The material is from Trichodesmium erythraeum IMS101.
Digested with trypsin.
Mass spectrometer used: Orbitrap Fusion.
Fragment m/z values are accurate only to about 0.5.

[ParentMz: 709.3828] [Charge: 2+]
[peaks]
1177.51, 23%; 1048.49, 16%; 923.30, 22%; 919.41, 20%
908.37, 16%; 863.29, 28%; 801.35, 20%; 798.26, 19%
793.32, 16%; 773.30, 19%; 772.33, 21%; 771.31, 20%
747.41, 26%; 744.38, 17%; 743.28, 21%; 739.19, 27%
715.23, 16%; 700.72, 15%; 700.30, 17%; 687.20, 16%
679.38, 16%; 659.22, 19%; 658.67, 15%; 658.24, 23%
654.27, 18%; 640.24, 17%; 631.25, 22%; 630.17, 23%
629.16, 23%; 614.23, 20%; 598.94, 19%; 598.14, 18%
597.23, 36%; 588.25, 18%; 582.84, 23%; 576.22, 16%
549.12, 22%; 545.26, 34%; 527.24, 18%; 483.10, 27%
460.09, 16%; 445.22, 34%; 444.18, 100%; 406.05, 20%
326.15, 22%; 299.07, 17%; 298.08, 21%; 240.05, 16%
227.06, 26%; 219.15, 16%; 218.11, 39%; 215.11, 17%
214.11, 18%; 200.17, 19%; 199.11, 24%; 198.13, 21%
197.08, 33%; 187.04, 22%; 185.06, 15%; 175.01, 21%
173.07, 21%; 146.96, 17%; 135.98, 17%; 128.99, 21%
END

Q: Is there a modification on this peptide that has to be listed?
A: No, nothing to report.

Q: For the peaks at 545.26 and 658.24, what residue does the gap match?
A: It works out to 112.98, which fits leucine or isoleucine (L/I) (residue mass 113.08).

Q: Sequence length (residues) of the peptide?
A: It contains 12 residues.

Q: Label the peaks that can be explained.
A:
| m/z | ion |
|---|---|
| 146.96 | y1+ +K |
| 218.11 | y2+ +A |
| 444.18 | y4+ +PE |
| 545.26 | y5+ +T |
| 658.24 | y6+ +L |
| 771.31 | y7+ +I |
| 128.99 | y1-H2O+ |
| 527.24 | y5-H2O+ |
| 483.10 | b4-NH3+ |
| 629.16 | b5-H2O+ |
| 743.28 | b6-NH3+ |
| 214.11 | a2+ |
| 700.30 | parent-H2O++ |
| 445.22 | y4+ iso1 |

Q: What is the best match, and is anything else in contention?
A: QLEEFILTPEAK [0.99]

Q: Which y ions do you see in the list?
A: y1, y2, y4, y5, y6 and y7.

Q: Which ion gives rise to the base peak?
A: At m/z 444.18 the ion is y4+, which denotes the last 4 residues (PEAK), charge 1+.